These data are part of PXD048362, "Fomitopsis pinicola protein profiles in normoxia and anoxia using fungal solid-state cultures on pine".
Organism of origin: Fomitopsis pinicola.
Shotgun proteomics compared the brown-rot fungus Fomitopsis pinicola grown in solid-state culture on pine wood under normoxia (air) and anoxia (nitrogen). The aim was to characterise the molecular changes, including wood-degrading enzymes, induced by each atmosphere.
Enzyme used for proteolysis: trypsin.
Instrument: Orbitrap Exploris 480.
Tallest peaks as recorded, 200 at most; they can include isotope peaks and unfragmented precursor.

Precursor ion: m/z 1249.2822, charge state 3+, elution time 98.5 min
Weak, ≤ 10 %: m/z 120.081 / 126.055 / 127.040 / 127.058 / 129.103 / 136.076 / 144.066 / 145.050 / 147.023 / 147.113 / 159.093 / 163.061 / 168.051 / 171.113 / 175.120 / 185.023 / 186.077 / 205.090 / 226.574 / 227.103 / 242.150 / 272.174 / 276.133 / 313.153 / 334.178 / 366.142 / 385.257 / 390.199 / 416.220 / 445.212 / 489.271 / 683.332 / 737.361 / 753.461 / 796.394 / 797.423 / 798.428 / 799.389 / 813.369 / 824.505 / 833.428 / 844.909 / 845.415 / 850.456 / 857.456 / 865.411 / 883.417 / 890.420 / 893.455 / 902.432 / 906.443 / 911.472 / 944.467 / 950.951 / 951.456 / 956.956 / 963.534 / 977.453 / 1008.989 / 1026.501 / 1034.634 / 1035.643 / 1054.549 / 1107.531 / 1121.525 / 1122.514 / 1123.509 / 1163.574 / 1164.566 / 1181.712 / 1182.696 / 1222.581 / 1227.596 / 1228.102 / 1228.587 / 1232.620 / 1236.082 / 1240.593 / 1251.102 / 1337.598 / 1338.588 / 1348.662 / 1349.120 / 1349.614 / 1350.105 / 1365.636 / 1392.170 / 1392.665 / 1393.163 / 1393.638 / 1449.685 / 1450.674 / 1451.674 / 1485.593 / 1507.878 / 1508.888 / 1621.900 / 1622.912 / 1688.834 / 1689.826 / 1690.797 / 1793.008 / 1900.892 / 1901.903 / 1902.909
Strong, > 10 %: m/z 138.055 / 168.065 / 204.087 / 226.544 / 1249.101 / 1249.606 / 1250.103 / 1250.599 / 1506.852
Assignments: y(1) +R at 175.12 | y(2) +P at 272.17 | y(3) +L at 385.26 | y(6) +PWE at 797.42 | y(7) +N at 911.47 | y(8) +D at 1026.50 | y(9) +H at 1163.57 | y(12)(2+) +WLE at 796.39 | y(13) +P at 1688.83 | y(13)(2+) at 844.91 | y(14)(2+) +D at 902.43 | y(15) +P at 1900.89 | y(15)(2+) at 950.95 | y(18)(2+) +LEA at 1107.53 | y(23)(2+) at 1348.66 | y(24)(2+) +S at 1392.17 | b(3) +YGI at 334.18 | b(6) +FQQ at 737.36 | b(7) +L at 850.46 | b(8) +I at 963.53 | y(7)-H2O at 893.46 | y(16)-H2O(2+) at 977.45 | b(7)-NH3 at 833.43 | imm. F at 120.08 | imm. Y at 136.08 | imm. W at 159.09 | y(6) M+1 at 798.43 | y(13)(2+) M+1 at 845.42 | y(15)(2+) M+1 at 951.46 | y(24)(2+) M+1 at 1392.67 | y(24)(2+) M+2 at 1393.16 | y(13) M+1 at 1689.83 | y(15) M+1 at 1901.90 | y(15) M+2 at 1902.91
Peptide matches:
* YGIFQQLISPEGAQLEAPDPWLEHDNPWELPR - near certain, 99%
Modified residues: none
Formula: C173H249N43O51
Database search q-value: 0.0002